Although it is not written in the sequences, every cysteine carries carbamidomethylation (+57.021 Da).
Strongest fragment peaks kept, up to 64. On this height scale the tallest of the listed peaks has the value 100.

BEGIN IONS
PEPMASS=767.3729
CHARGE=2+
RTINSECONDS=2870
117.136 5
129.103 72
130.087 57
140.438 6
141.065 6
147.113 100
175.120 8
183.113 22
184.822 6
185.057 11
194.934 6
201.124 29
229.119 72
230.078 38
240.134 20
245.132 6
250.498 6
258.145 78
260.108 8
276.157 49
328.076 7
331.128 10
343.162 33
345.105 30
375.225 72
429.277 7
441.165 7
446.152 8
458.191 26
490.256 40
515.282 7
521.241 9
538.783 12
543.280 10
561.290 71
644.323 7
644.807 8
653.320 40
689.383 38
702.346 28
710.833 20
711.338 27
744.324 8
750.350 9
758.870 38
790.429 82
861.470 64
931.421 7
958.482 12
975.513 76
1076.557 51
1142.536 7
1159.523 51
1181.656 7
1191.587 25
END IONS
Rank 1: LDNDTNATKADVEK [confident]
Error: -0.4 ppm
Matched intensity: 84%
Backbone bonds with an ion: 13 of 13
Protein match: Formin-binding protein 1-like (FNBP1L, Q5T0N5)
Explained peaks: [(147.113, "y1"), (276.157, "y2"), (375.225, "y3"), (490.256, "y4"), (561.290, "y5"), (689.383, "y6"), (790.429, "y7"), (861.470, "y8"), (975.513, "y9"), (1076.557, "y10"), (538.783, "y10^2"), (1191.587, "y11"), (653.320, "y12^2"), (710.833, "y13^2"), (229.119, "b2"), (343.162, "b3"), (458.191, "b4"), (744.324, "b7"), (1159.523, "b11"), (129.103, "y1-H2O"), (130.087, "y1-NH3"), (258.145, "y2-H2O"), (543.280, "y5-H2O"), (958.482, "y9-NH3"), (644.807, "y12-NH3^2"), (441.165, "b4-NH3"), (201.124, "a2"), (230.078, "internal-DN"), (331.128, "internal-NDT"), (345.105, "internal-DND"), (446.152, "internal-DNDT"), (711.338, "y13^2 M+1")]

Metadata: The sample under study is from Homo sapiens. Experimental condition: material: cell line; strain: PEO1. The digestion used trypsin. Ion dissociation was performed by HCD.